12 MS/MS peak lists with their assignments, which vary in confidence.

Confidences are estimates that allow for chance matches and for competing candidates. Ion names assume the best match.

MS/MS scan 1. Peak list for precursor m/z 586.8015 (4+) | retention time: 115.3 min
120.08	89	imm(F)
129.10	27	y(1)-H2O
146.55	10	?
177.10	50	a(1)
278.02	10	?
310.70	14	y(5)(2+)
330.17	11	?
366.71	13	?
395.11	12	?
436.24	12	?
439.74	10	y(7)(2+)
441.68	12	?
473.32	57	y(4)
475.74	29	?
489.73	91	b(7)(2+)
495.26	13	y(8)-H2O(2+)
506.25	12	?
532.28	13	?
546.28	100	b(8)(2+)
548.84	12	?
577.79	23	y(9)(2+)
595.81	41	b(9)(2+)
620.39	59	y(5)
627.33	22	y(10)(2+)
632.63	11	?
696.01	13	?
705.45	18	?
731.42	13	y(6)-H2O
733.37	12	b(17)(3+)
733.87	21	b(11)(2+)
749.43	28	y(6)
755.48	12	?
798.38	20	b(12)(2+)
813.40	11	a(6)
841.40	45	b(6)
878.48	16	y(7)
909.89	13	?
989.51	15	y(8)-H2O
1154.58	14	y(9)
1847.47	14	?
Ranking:
1. [Carbamidomethyl]-FDARFFHLVFEEEFGRIK 0.70
2. another sequence or form 0.30

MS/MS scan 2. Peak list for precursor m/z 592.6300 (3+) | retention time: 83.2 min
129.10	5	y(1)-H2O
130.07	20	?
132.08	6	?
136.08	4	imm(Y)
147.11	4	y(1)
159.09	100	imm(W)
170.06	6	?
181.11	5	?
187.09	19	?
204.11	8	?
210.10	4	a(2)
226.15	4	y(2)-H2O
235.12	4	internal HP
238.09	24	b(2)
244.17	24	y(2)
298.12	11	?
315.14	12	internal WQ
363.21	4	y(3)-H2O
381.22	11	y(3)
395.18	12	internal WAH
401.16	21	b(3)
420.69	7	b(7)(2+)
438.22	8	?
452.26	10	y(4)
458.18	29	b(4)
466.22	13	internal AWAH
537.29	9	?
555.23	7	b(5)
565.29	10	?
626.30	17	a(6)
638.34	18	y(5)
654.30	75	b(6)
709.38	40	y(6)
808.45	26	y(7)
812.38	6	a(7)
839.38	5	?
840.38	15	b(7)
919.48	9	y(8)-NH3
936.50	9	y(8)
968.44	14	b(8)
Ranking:
1. [Carbamyl]-GHYGPVWQVAWAHPK 0.90

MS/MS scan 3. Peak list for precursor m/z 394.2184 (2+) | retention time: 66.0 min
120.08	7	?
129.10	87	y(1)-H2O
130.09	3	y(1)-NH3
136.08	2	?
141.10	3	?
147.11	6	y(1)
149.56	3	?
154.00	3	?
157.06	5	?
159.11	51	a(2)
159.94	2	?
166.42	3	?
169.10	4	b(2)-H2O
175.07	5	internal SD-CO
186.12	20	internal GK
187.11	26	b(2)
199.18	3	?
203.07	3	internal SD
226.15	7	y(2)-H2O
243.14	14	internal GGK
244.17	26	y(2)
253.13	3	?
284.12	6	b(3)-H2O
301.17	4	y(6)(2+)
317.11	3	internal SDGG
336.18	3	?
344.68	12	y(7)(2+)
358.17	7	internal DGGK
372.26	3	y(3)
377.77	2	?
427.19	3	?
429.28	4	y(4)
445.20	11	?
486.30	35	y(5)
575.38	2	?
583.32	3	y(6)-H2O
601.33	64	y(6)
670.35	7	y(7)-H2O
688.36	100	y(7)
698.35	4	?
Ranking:
1. VSDGGKPK 0.99

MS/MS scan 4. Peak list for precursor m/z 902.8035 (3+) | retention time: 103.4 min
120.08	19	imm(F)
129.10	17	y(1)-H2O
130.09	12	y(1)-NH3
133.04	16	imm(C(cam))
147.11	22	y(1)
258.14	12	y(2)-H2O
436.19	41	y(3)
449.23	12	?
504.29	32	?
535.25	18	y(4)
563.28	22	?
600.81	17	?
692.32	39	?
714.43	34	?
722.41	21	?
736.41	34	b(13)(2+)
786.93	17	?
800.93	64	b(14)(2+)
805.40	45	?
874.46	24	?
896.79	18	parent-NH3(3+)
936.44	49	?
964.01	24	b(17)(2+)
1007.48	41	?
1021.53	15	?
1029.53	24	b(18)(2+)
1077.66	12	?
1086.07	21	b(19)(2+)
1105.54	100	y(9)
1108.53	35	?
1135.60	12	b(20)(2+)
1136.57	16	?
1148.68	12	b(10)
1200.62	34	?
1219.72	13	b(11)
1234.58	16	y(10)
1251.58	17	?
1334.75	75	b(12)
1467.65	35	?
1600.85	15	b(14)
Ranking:
1. YILRFLTGLAADHEPTQMLVC[Carbamidomethyl]EK picked at isotope +1 0.99

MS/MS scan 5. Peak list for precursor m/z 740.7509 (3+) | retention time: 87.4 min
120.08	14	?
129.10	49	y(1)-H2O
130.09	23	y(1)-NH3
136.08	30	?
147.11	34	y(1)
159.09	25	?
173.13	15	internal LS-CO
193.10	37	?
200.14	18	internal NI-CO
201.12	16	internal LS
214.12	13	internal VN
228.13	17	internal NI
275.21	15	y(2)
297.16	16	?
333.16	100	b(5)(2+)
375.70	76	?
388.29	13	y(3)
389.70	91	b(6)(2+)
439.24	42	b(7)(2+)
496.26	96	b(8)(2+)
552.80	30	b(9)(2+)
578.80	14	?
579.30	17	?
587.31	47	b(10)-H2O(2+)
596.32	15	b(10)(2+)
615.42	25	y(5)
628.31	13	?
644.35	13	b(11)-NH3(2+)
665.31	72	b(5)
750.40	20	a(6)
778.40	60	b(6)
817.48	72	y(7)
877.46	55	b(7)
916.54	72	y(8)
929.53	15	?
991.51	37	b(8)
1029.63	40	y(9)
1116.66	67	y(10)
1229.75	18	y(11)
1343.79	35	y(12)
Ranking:
1. [Carbamyl]-RHDVNIVNLSLVSDVQIKK 0.70
2. another sequence or form 0.30

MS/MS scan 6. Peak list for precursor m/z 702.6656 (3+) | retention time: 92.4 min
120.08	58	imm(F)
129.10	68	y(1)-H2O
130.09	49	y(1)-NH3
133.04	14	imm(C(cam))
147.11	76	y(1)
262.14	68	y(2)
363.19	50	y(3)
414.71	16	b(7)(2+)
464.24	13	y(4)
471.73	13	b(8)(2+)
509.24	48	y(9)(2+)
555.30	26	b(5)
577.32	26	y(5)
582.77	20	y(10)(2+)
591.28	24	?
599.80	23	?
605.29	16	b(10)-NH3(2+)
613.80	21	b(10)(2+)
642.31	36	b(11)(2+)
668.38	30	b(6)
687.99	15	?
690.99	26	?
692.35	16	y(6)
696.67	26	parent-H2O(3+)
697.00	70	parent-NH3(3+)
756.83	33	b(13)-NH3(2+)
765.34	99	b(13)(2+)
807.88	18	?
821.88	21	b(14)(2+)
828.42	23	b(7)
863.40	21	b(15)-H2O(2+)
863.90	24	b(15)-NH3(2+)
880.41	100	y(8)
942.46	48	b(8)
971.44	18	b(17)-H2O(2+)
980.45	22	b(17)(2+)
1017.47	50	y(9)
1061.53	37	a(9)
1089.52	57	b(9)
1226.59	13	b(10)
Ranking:
1. QGRNVLC[Carbamidomethyl]NFHGMDLTTDK 0.99

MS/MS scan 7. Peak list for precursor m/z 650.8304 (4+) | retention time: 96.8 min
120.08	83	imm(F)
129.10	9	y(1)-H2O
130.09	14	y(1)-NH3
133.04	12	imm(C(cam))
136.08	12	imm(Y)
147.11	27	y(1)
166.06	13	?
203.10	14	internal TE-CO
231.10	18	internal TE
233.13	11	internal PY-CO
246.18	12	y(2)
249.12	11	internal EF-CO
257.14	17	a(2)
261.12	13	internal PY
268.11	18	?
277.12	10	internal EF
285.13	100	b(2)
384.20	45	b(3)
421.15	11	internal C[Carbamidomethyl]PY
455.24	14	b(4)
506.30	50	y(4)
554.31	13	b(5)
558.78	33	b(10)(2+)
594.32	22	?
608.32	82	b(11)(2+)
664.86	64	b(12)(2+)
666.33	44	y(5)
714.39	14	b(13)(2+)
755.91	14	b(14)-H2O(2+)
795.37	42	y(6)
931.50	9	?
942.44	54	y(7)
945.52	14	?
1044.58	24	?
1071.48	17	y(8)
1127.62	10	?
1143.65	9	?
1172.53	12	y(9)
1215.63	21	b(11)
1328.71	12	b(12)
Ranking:
1. FHVAVFSRDGVLVTEFEC[Carbamidomethyl]PYVK picked at isotope +1 0.99

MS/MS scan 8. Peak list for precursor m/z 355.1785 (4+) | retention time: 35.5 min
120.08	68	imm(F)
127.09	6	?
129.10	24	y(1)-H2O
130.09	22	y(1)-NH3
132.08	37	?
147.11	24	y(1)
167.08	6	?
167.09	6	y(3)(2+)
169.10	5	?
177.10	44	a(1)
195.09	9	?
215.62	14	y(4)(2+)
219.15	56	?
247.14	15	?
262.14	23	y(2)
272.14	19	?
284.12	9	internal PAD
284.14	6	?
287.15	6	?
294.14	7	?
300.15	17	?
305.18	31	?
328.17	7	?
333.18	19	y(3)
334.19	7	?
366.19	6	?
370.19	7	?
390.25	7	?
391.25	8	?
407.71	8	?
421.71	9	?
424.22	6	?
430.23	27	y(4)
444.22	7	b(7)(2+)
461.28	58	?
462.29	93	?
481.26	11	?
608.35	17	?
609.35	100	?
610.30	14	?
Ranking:
1. [Carbamidomethyl]-FGHGRFQTPADK 0.25
2. FGH[Carbamidomethyl]GRFQTPADK 0.10
3. another sequence or form 0.65
Positional isomers that this scan does not fully resolve.

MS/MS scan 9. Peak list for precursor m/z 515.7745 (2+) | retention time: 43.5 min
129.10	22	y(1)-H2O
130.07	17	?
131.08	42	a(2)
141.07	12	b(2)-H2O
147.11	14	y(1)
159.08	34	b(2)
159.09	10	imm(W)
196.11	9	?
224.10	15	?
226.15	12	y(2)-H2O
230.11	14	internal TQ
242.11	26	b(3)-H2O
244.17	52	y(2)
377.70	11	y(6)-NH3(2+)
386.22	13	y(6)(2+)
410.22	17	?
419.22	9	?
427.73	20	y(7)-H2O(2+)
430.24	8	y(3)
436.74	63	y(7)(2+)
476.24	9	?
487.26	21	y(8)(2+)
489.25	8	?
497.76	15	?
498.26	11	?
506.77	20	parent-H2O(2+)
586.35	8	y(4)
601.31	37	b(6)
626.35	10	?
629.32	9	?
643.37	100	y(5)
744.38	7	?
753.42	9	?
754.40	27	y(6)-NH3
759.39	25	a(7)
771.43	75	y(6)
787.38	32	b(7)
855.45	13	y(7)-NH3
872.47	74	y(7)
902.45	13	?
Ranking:
1. GTTQGRWPK 0.99

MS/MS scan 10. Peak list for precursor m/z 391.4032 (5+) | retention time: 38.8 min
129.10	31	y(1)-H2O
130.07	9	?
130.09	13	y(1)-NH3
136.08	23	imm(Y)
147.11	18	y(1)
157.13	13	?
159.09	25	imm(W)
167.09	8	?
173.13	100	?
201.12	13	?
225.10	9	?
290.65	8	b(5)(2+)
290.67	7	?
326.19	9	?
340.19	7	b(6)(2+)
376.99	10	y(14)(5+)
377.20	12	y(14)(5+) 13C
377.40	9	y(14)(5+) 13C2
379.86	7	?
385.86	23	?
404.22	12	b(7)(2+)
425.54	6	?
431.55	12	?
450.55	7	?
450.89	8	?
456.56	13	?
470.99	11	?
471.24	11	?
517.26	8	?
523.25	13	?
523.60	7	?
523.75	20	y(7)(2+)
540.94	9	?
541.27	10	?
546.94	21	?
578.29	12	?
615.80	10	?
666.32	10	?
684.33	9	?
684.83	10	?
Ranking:
1. AHRNTVQVPRHWC[Carbamidomethyl]YK picked at isotope +1 0.85
2. another sequence or form 0.15

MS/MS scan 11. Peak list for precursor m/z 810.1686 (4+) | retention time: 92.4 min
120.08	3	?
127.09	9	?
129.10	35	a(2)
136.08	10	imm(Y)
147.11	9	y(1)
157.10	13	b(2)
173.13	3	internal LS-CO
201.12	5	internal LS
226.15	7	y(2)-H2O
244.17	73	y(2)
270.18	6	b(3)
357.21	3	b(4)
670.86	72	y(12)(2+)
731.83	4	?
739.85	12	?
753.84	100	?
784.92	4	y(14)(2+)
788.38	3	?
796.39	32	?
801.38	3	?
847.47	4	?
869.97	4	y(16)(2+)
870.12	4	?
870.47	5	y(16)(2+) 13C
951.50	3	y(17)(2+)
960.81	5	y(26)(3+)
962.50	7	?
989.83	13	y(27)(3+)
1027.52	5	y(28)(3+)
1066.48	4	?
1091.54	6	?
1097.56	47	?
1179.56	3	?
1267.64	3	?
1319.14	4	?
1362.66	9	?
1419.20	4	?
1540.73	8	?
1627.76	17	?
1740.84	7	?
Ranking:
1. GVLSGTDGRIYTDYGIIDPRTGEIQVTDPK picked at isotope +1 0.90

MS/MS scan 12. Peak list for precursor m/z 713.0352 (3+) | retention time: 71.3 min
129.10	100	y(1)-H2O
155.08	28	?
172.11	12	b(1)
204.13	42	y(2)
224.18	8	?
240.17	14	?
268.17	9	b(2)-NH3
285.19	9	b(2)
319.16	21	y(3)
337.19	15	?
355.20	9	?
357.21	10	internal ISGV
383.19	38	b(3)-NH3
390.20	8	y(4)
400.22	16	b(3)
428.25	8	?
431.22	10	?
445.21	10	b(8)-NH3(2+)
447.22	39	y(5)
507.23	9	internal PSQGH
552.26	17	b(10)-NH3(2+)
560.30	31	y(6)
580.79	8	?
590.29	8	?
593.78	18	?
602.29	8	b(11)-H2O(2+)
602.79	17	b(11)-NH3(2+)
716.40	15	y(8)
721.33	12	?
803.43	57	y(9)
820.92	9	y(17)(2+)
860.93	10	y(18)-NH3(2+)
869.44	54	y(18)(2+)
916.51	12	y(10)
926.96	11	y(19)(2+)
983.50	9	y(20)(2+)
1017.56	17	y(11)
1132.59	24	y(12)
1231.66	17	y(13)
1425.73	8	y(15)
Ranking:
1. [Carbamyl]-KIDPSQGHVDTISGVLGADGK 0.90

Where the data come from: Sample origin: Trichoplusia ni. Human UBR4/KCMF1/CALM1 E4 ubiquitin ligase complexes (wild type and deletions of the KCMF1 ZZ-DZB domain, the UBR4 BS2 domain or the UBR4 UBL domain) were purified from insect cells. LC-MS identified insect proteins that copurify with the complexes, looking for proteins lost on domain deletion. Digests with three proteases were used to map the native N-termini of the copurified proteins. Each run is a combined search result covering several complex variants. Recorded for this sample: strain: High Five cells; material: purified recombinant human UBR4/KCMF1/CALM1 complex with copurified insect proteins; extract: HisTrap affinity and size-exclusion purification. Peptides were produced with trypsin as the protease. How were the spectra acquired? On Orbitrap Exploris 480, using HCD.